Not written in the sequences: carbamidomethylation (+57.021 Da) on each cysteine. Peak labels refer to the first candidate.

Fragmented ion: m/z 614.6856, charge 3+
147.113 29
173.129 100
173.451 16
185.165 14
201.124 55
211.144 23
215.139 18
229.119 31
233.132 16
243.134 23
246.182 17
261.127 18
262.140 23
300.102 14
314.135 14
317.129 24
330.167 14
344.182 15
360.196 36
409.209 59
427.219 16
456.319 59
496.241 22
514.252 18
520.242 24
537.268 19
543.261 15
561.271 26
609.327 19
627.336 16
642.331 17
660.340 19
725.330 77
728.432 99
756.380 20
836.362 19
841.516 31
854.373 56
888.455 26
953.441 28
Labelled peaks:
  147.113 y1 +K
  246.182 y2 +V
  456.319 y4 +PL
  728.432 y7 +GNT
  841.516 y8 +I
  261.127 b2 +M[Oxidation]L
  360.196 b3 +V
  561.271 b5 +NS
  660.340 b6 +V
  888.455 b8 +ID
  543.261 b5-H2O
  642.331 b6-H2O
  233.132 a2
Candidates, best first:
  M[Oxidation]LVNSVIDLIGNTPLVK: 99%
Mods: oxidation on M1
Formula: C82H144N20O25S
Precursor error: +0.9 ppm
Share of listed intensity explained: 35%
Taxon: Fusobacterium nucleatum

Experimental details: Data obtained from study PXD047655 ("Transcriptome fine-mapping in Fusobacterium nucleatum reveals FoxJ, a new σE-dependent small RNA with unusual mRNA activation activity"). The specimen is from Fusobacterium nucleatum subsp. nucleatum ATCC 23726. Sample details: strain: ATCC 23726; material: cells; genome: NZ_CP028109.1. The digesting enzyme was trypsin. MS instrument: Orbitrap Fusion | fragmentation: HCD.